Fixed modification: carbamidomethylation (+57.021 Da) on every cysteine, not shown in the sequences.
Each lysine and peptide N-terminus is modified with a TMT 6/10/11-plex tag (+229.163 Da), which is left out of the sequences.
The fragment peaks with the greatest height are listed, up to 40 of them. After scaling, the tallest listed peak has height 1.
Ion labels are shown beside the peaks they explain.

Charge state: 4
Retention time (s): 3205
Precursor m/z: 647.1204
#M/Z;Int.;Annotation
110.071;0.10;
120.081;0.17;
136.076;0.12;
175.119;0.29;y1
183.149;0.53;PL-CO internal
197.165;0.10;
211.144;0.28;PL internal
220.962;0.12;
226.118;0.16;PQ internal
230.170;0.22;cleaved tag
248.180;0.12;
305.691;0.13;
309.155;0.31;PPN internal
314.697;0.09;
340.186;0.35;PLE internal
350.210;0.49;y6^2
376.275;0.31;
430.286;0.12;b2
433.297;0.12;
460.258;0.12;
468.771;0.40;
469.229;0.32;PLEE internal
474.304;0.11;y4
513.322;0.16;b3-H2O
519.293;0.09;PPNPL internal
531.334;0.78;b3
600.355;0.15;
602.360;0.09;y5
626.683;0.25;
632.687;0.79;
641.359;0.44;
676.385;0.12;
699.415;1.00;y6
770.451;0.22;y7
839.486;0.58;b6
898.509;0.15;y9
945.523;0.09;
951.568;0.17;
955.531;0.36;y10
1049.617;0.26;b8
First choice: SLTPPNPLPLEELGGAAPQVTVR - near certain
Modified residues: only the fixed ones; Calculated mass: 2584.4427 Da; Precursor error: +3.8 ppm; Share of listed intensity explained: 64%; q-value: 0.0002

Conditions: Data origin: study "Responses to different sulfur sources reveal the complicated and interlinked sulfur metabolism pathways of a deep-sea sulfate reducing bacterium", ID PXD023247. The sample was sourced from Oceanidesulfovibrio marinus. The sample: run type: fraction series; strain: CS1; material: cells. Peptides were produced with trypsin as the protease. Run on Q Exactive Plus, fragmented with HCD.